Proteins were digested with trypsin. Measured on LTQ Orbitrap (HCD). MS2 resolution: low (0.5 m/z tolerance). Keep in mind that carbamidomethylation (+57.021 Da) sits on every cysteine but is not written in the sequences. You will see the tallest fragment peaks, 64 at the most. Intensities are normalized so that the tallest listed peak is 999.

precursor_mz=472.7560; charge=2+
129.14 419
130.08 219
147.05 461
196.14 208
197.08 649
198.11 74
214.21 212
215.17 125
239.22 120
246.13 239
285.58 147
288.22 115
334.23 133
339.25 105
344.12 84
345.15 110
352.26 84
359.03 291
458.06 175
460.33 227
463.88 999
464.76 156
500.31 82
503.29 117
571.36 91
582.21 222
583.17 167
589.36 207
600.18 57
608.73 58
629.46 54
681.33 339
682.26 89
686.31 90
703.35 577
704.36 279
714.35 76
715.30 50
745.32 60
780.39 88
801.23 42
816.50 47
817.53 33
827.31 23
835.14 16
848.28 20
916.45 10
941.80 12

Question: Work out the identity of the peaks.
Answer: prec-H2O++ at 463.88 | y6 at 703.35 | y1 at 147.05 | y1-H2O at 129.14 | b6-H2O at 681.33 | y6 M+1 at 704.36 | y2 at 246.13 | y4 at 460.33 | b5-H2O at 582.21 | a2 at 214.21 | y5 at 589.36 | y3 at 345.15 | b3-NH3 at 339.25 | y5-H2O at 571.36 | y6-NH3 at 686.31 | b7-H2O at 780.39 | y6++ at 352.26 | b5 at 600.18 | y7 at 816.50

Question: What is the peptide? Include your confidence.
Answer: QINEDVVK (confidence 0.99)

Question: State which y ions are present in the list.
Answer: y1, y2, y3, y4, y5, y6 and y7.

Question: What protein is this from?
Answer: Caveolin (cav3, Q6YLH7), residues 30 to 37.

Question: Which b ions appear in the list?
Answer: b5.